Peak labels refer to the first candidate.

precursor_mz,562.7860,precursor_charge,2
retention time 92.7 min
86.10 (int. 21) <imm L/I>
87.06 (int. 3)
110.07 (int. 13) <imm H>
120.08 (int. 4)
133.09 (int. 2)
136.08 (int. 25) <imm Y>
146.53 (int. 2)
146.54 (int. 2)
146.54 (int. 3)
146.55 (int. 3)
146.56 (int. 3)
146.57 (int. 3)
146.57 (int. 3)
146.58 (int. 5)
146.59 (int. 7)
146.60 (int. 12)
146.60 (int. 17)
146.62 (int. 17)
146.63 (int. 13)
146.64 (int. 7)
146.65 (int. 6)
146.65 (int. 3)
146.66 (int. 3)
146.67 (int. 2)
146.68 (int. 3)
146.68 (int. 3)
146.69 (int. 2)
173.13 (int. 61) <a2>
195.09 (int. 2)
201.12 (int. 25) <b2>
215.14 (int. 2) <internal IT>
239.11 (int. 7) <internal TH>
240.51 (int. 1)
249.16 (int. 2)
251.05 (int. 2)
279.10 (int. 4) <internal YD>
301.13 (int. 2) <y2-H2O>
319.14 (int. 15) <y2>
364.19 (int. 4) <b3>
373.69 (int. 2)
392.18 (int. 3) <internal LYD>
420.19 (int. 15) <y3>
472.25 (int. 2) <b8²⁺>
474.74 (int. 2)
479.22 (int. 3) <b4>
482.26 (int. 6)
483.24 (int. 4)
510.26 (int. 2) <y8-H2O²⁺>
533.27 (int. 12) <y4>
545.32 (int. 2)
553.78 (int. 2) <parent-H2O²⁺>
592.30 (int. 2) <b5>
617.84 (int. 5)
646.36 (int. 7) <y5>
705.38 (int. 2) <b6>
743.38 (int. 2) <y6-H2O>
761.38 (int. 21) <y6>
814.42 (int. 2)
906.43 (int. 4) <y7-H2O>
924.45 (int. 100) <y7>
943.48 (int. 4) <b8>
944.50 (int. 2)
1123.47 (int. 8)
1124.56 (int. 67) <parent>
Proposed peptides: {"SLYDLITHY": "99%"}
Explained intensity: 72%
Protein's organism: Homo sapiens
Precursor neutral mass: 1123.557 Da

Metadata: The sample analysed here came from Homo sapiens. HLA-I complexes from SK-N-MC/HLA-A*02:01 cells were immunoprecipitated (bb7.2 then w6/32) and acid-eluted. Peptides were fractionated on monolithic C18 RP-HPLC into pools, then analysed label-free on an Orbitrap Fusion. Digestion: none; peptides measured without protease treatment. Measurements were performed with Orbitrap Fusion as the instrument.